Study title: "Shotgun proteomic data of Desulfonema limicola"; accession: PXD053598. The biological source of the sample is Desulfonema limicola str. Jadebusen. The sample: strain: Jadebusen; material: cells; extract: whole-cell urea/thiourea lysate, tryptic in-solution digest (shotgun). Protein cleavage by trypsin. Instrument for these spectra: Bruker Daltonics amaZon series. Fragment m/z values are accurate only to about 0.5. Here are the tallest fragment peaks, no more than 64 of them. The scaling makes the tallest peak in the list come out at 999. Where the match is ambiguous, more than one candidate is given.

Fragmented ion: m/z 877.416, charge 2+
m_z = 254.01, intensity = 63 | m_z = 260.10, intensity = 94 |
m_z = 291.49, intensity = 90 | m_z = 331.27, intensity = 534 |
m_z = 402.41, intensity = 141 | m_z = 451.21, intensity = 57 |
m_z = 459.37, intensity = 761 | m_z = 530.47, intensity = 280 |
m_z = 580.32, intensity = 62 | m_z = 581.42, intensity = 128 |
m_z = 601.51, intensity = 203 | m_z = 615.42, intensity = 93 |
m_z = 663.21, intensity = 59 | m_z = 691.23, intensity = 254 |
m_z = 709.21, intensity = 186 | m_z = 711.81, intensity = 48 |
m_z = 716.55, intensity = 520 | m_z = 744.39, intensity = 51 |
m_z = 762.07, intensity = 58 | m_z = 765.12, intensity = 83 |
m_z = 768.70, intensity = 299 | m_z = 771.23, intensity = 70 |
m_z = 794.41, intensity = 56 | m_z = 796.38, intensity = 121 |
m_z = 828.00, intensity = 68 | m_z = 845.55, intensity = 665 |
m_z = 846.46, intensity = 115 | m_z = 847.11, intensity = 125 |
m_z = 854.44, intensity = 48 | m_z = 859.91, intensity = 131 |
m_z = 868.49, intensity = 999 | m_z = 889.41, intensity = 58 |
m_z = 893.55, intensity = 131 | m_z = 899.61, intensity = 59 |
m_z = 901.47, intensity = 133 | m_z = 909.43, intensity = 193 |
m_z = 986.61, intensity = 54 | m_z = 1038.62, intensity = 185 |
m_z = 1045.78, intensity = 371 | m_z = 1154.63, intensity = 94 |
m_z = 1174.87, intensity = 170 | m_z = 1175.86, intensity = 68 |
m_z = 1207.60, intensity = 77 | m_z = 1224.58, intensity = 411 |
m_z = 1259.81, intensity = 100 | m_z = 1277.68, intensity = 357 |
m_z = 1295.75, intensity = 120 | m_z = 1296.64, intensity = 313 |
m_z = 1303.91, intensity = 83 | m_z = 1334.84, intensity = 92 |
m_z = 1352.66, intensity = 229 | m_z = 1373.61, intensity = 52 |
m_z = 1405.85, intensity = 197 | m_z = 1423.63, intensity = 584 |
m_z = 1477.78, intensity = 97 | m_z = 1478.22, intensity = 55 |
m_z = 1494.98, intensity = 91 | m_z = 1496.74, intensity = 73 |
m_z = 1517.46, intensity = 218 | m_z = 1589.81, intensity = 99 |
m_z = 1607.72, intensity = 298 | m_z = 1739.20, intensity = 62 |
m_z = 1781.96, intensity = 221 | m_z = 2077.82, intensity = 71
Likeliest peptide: SMTMEESIEDAAGAALK, very strong
Molecular formula: C71H120N18O29S2; Monoisotopic mass: 1752.7910 Da; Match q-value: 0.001; Protein match: Quinone interacting membrane bound oxidoreductase, subunit B (qmoB, A0A975GFQ6); Position in protein: 522-538; Order not shown by the fragments: S1-M2, T3-M4, A15-L16
Fragment assignments:
m/z 331.27: y_3
m/z 402.41: y_4
m/z 459.37: y_5
m/z 530.47: y_6
m/z 601.51: y_7
m/z 716.55: y_8
m/z 845.55: y_9
m/z 1045.78: y_11
m/z 1174.87: y_12
m/z 1303.91: y_13
m/z 768.70: y_15^2+
m/z 451.21: b_4
m/z 580.32: b_5
m/z 796.38: b_7
m/z 909.43: b_8
m/z 1038.62: b_9
m/z 1224.58: b_11
m/z 1295.75: b_12
m/z 1352.66: b_13
m/z 1423.63: b_14
m/z 1607.72: b_16
m/z 691.23: b_6-18
m/z 1207.60: b_11-17
m/z 1277.68: b_12-18
m/z 1589.81: b_16-18
m/z 709.21: y_14-18^2+ or b_6
m/z 868.49: prec-18^2+
m/z 846.46: y_9 13C
m/z 1175.86: y_12 13C